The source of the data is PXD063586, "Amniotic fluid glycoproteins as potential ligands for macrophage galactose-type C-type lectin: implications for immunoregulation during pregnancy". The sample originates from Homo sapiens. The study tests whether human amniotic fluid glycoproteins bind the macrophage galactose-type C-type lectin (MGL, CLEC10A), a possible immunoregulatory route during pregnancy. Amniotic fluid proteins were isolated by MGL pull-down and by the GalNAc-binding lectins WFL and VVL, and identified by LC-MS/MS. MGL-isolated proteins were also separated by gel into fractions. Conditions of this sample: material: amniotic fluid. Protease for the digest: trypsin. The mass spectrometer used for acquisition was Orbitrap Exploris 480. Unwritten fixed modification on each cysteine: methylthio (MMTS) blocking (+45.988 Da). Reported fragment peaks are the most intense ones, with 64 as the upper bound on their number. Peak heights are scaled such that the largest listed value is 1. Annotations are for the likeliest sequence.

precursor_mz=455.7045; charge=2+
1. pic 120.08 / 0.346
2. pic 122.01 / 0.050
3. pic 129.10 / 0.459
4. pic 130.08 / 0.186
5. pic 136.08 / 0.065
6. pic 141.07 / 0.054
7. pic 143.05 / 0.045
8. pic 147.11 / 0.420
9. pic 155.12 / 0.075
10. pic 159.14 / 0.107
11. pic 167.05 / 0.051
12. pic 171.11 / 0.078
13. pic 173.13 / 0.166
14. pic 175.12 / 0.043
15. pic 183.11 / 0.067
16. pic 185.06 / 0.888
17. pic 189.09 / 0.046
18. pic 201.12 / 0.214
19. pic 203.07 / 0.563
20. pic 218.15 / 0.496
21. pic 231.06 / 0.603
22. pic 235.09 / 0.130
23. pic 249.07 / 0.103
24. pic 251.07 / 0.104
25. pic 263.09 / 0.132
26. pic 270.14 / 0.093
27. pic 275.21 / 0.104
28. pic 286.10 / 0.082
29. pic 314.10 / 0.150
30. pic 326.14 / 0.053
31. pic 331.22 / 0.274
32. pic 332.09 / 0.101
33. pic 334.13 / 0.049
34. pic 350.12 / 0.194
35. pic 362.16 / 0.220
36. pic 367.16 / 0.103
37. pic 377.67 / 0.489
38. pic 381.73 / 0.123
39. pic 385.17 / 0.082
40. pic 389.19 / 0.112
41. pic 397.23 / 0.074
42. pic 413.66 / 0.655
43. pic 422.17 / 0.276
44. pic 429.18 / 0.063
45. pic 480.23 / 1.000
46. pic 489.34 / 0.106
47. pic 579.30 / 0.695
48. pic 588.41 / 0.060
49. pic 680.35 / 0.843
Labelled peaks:
y1 +K: 147.11
y2 +A: 218.15
y4 +CL: 480.23
y5 +V: 579.30
y6 +T: 680.35
b2 +DD: 231.06
y1-18: 129.10
y2-17: 201.12
y7-18^2: 389.19
b3-18: 314.10
a2: 203.07
internal-CL-28: 235.09
internal-VC: 249.07
internal-CL: 263.09
internal-CLA: 334.13
internal-TVC: 350.12
internal-VCL: 362.16
Rank 1: DDTVCLAK
Assignment confidence: very high
Close rivals: none
Modifications: only the fixed ones; Chemical formula: C36H63N9O14S2; Calculated mass: 909.3936 Da; Bonds covered: 5 of 7; Source protein: Serotransferrin (TF, P02787); Neutral mass: 909.394 Da; Order not fixed by the main ion series: C5-L6